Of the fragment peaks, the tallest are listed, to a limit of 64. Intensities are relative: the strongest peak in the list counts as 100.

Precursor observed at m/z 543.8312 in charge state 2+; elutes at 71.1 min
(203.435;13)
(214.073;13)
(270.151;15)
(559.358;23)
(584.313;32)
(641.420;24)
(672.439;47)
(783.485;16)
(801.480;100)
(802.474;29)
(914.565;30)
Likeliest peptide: ATIELK(lac)ALR (probable)
PTMs: lactylation on K6; Formula: C48H87N13O15; Theoretical neutral mass: 1085.6445 Da; Error: +3.1 ppm; Share of listed intensity explained: 63%; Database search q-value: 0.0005; Protein: SWI/SNF-related matrix-associated actin-dependent regulator of chromatin subfamily A member 4 (SMARCA4, P51532); Protein's organism: Homo sapiens; Stretches of unproven order: A1-T2, K6-R9
Labelled peaks: y4 = 559.36; y5 = 672.44; y6 = 801.48; y7 = 914.57; y6-H2O = 783.49

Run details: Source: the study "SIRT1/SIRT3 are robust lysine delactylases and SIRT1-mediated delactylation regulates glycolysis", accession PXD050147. In terms of species, the sample is from Homo sapiens. Experimental condition: strain: HepG2; material: cells; health: hepatoblastoma; genotype: SIRT1 knockout; extract: lysine lactylation peptide enrichment (pan anti-Kla). For digestion, trypsin was used. Note that the data were acquired on Q Exactive HF with HCD fragmentation.